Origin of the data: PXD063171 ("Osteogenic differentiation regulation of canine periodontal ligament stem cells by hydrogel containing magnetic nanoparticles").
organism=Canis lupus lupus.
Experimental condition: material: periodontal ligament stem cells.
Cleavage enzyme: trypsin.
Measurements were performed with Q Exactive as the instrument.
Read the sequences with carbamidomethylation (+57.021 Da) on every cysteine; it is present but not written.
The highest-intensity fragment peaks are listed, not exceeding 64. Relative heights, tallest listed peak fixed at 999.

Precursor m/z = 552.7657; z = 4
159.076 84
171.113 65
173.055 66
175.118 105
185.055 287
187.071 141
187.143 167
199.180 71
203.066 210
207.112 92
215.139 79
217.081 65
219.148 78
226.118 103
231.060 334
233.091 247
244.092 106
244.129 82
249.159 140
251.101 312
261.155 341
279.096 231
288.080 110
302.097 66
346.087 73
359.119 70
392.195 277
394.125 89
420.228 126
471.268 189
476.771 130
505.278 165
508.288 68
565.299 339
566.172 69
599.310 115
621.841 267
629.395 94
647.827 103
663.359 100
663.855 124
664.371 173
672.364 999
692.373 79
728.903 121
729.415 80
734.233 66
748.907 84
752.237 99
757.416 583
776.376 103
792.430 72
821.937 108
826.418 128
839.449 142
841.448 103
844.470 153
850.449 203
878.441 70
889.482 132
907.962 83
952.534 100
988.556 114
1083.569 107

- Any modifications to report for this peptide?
  Negative.

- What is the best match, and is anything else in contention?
  YDDDGEGITLFRPSHLMNK
Assignment confidence: 99%

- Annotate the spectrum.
  y11 2+	672.36
y13 2+	757.42
y2	261.16
y9 2+	565.30
internal DD	231.06
a2	251.10
y3	392.20
y10 2+	621.84
b2	279.10
internal DD-CO	203.07
y15 2+	850.45
internal IT-CO	187.14
y4	505.28
internal GE	187.07
y7	826.42
y11-NH3 2+	663.86
y12 2+	728.90
internal DDG	288.08
y14 2+	821.94
internal GEG	244.09
y15-H2O 2+	841.45
y11-H2O 2+	663.36
b7	752.24
b3	394.13
y13-NH3 2+	748.91
internal GE-CO	159.08
y16 2+	907.96
y2-NH3	244.13
internal IT	215.14
internal DDD	346.09
internal DGEG	359.12
b5	566.17
internal DGE	302.10
internal DG	173.06
internal GI	171.11

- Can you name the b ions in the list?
  b2, b3, b5 and b7.

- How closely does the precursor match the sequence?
  The theoretical m/z is 552.7652, which gives an error of +0.9 ppm.

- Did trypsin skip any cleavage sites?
  None.

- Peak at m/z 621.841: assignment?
  The ion y10 2+ gives the peak at m/z 621.841; it corresponds to the last 10 residues (LFRPSHLMNK), charge 2+.